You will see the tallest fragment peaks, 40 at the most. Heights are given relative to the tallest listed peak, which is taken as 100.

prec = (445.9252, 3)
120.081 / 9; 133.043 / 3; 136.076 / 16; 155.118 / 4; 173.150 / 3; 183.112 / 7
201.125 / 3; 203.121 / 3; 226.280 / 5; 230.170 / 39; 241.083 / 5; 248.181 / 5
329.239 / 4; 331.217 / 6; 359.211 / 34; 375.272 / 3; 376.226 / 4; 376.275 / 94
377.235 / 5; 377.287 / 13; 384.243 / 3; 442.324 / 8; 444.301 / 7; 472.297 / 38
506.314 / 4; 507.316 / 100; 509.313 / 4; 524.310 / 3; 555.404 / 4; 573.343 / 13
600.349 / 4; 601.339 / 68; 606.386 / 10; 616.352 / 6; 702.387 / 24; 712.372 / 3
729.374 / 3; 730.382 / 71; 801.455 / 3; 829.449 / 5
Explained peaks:
y(1): 376.275
y(2): 507.316
y(3): 606.386
b(1): 359.211
b(2): 472.297
b(3): 601.339
b(4): 730.382
b(5): 829.449
b(4)-H2O: 712.372
a(1): 331.217
a(2): 444.301
a(3): 573.343
a(4): 702.387
a(5): 801.455
tag ion: 230.170
Proposed peptide: [TMT6plex]-ELEEVMK[TMT6plex] (prob. 99%)
Modified residues: a TMT 6/10/11-plex tag on the N-terminus and a TMT 6/10/11-plex tag on K7 | Calculated monoisotopic mass: 1334.7521 Da | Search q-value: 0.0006 | Taxon: Homo sapiens

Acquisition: The origin of the sample is Homo sapiens. Sample details: strain: SaOS-2; material: osteosarcoma cells; tmt mix: MST4 overexpression and empty vector control, three replicates each. Proteins were digested with trypsin. Instrument used: Orbitrap Fusion. Fragmentation used: HCD.